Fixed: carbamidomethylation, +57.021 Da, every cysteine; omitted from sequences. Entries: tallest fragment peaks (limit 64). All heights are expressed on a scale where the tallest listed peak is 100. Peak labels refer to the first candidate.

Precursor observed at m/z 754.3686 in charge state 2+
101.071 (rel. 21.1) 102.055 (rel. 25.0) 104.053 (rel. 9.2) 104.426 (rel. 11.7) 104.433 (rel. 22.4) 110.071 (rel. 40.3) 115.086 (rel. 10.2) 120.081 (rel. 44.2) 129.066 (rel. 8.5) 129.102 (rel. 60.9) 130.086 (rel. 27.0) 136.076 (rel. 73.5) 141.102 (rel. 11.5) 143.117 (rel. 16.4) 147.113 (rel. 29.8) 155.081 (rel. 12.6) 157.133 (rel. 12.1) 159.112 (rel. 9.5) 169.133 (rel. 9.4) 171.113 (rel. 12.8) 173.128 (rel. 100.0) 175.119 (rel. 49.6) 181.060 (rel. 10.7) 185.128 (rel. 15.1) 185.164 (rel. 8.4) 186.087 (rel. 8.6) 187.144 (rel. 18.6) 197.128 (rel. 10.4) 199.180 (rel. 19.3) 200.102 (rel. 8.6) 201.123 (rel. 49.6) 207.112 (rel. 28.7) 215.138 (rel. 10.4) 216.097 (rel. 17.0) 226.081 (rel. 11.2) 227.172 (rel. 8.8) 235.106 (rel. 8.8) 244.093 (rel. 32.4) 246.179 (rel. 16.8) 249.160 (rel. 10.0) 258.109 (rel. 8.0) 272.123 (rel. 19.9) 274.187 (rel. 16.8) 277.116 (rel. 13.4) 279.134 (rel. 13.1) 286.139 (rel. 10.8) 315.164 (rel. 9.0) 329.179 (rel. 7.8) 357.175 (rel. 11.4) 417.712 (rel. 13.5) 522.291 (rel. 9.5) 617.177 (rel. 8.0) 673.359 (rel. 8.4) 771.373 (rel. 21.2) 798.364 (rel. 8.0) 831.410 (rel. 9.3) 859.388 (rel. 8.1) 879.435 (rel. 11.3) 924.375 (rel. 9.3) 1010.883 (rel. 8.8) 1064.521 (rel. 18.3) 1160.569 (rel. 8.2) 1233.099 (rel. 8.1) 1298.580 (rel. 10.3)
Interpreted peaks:
m/z 147.113: y1 +K
m/z 246.179: y2 +V
m/z 522.291: y4 +FE
m/z 879.435: y7 +EVE
m/z 1064.521: y9 +GQ
m/z 201.123: b2 +SL
m/z 315.164: b3 +N
m/z 129.102: y1-H2O
m/z 130.086: y1-NH3
m/z 173.128: a2
m/z 357.175: LNE internal
m/z 101.071: imm. Q
m/z 102.055: imm. E
m/z 120.081: imm. F
Peptide matches:
  SLNEGQEVEFEVK (near certain)
Chemical formula: C65H102N16O25
Monoisotopic mass: 1506.7202 Da
Precursor mass error: +1.6 ppm
Cleavages seen: 7 of 12
Source protein: 7.4 kDa cold shock protein (cspA, A0ABR4RJ71)
Position in protein: 42-54
Taxon: Bordetella bronchiseptica
Measured neutral mass: 1506.723 Da
Order not shown by the fragments: S1-L2, G5-Q6, E7-E9, F10-E11

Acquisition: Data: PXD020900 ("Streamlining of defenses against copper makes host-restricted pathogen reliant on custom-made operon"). Sample source (organism): Bordetella bronchiseptica. Sample conditions: material: cells; medium: Stainer-Scholte medium. Enzyme used for proteolysis: trypsin. The data come from Q Exactive.